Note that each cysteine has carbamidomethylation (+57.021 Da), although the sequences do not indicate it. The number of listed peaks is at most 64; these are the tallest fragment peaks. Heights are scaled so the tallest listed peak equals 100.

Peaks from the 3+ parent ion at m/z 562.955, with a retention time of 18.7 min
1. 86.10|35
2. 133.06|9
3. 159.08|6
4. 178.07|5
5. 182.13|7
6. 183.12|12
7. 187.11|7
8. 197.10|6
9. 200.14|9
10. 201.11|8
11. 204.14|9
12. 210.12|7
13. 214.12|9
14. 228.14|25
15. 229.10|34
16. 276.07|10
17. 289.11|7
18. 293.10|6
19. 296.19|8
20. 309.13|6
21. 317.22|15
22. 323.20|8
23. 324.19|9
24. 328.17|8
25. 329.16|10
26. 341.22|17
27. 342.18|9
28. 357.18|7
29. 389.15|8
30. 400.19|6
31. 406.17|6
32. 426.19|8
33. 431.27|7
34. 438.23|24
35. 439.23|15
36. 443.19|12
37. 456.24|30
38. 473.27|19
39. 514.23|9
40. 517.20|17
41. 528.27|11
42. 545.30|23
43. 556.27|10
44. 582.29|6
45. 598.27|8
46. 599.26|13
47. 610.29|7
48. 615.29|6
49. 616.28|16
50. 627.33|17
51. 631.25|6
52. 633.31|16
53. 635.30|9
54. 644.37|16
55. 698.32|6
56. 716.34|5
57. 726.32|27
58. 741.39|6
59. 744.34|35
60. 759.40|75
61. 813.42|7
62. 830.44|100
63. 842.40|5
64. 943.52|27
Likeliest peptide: QVIDCQLADVNNIGK 99%
Calculated monoisotopic mass: 1685.8407 Da
Matched intensity: 69%
Bond coverage: 12 of 14
Order not shown by the fragments: Q1-V2, G14-K15
Fragment assignments:
mz,ion
204.14,y_2
317.22,y_3
431.27,y_4
545.30,y_5
644.37,y_6
759.40,y_7
830.44,y_8
943.52,y_9
228.14,b_2
341.22,b_3
456.24,b_4
616.28,b_5
744.34,b_6
187.11,y_2-NH3
528.27,y_5-NH3
741.39,y_7-H2O
813.42,y_8-NH3
210.12,b_2-H2O
323.20,b_3-H2O
324.19,b_3-NH3
438.23,b_4-H2O
439.23,b_4-NH3
598.27,b_5-H2O
599.26,b_5-NH3
726.32,b_6-H2O
200.14,a_2
716.34,a_6
214.12,int VN
389.15,int IDC
443.19,int DVNN
517.20,int IDCQ
86.10,immonium L/I

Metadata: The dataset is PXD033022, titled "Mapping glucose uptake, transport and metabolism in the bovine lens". The specimen is from Bos taurus. The enzyme used for digestion was trypsin. Acquired on TripleTOF 5600.